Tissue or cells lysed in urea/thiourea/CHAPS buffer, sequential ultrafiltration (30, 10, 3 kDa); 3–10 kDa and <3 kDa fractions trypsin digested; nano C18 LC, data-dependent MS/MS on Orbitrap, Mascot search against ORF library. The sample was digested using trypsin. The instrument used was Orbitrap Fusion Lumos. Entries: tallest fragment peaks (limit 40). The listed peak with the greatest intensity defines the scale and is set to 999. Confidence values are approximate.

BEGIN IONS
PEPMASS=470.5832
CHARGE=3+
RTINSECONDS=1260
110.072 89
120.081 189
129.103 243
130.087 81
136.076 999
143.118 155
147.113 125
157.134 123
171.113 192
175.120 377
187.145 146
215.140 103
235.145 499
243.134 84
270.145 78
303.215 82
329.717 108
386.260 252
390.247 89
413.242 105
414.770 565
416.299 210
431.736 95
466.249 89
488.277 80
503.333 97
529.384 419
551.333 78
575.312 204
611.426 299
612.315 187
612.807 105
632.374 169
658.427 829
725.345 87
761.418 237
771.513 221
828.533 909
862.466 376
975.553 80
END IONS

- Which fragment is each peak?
  147.113 y1 | 303.215 y2 | 416.299 y3 | 529.384 y4 | 658.427 y5 | 329.717 y5++ | 129.103 y1-H2O | 130.087 y1-NH3 | 136.076 imm(Y)

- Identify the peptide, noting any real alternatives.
  KDESYEELLRK
Reliability: very high

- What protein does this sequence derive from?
  Titin (TTN, Q8WZ42), residues 2023 to 2033.